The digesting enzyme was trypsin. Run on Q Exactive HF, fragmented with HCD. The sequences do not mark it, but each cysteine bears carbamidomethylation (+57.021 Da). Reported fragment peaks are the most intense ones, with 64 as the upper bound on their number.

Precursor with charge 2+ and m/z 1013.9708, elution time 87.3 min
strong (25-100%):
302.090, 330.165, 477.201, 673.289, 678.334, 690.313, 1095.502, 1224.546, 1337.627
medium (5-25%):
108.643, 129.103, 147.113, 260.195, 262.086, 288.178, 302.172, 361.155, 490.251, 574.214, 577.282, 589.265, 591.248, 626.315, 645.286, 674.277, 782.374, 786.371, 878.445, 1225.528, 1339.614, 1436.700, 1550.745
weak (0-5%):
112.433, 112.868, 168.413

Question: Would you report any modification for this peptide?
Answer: Yes, the peptide is modified: oxidation on M4.

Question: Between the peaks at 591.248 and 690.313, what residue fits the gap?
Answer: With a residue mass of 99.068, valine (V) matches the gap of 99.065.

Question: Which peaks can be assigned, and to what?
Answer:
m/z 147.113: y1 +K
m/z 260.195: y2 +L
m/z 490.251: y4 +DD
m/z 577.282: y5 +S
m/z 678.334: y6 +T
m/z 878.445: y8 +SL
m/z 1095.502: y10 +GC
m/z 1224.546: y11 +E
m/z 1337.627: y12 +L
m/z 1436.700: y13 +V
m/z 1550.745: y14 +N
m/z 330.165: b3 +TDI
m/z 477.201: b4 +M[Oxidation]
m/z 591.248: b5 +N
m/z 690.313: b6 +V
m/z 129.103: y1-18
m/z 574.214: b5-17
m/z 626.315: b6-64
m/z 673.289: b6-17
m/z 786.371: b7-17
m/z 302.172: a3
m/z 262.086: M[Oxidation]N internal
m/z 361.155: M[Oxidation]NV internal

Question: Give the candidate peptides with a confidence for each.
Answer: TDIM[Oxidation]NVLEGCSLTSDDLK
Reliability: 0.99
Runners-up: none close